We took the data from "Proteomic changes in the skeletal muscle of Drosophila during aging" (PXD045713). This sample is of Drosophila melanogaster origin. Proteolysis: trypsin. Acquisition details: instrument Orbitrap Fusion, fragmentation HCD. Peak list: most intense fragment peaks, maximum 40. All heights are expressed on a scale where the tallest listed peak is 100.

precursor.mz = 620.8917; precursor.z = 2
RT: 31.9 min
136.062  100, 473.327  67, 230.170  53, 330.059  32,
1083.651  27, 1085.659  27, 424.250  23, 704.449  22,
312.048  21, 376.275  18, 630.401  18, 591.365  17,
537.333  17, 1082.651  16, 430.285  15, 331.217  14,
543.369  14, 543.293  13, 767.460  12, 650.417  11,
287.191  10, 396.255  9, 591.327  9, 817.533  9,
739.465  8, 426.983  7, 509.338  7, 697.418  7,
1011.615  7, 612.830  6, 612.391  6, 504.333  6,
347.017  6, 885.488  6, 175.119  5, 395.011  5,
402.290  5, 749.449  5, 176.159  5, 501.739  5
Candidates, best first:
1. [+229.1629]-GHILSQK[+229.1629] 98%
Mods: a TMT 6/10/11-plex tag on the N-terminus and a TMT 6/10/11-plex tag on K7
Share of listed intensity explained: 30%
Backbone bonds with an ion: 6 of 6
Source protein: Transmembrane emp24 domain-containing protein bai (bai, Q8SXY6)
Location: 66-72
Organism: Drosophila melanogaster
Measured neutral mass: 1239.769 Da
Order taken from the database: none
Peaks accounted for: 230.170 is whole tag | 287.191 is b1 | 376.275 is y1 | 396.255 is a2 | 424.250 is b2 | 504.333 is y2 | 509.338 is a3 | 537.333 is b3 | 591.365 is y3 | 650.417 is b4 | 704.449 is y4 | 817.533 is y5